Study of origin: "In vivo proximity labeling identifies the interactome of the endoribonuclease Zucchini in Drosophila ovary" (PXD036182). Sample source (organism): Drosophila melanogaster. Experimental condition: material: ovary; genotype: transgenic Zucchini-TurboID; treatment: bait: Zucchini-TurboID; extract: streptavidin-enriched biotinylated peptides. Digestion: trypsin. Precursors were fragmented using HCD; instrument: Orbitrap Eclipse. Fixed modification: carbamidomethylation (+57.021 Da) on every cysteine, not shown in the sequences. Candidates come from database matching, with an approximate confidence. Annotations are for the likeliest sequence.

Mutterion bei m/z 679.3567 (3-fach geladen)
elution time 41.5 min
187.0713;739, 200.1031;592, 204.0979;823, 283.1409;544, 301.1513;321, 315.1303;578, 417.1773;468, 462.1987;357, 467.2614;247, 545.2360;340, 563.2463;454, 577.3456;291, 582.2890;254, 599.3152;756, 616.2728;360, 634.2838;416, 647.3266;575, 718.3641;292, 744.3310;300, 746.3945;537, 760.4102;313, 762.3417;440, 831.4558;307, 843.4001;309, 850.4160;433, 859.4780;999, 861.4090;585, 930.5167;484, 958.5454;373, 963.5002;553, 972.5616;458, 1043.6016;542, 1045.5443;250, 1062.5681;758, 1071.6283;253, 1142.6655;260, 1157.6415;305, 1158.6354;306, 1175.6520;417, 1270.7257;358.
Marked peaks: y2 204.0979; y6 599.3152; y8 850.4160; y9 963.5002; y10 1062.5681; y11 1175.6520; b3 200.1031; b4 315.1303; b5 462.1987; b6 563.2463; b7 634.2838; b8 762.3417; b9 861.4090; y2-NH3 187.0713; y6-NH3 582.2890; y10-NH3 1045.5443; y11-NH3 1158.6354; b6-H2O 545.2360; b7-H2O 616.2728; b8-H2O 744.3310; b9-H2O 843.4001; int(PGQ) 283.1409; int(TAQ) 301.1513; int(PGQIA) 467.2614
Rank 1: GAADFTAQVIVLNHPGQIAN - 0.99
Mods: none
Molecular formula: C90H142N26O28
Matched intensity: 62%
Backbone bonds with an ion: 12 of 19
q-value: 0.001
Residues whose order the peaks leave open: G1-A3, N13-H14, P15-I18, A19-N20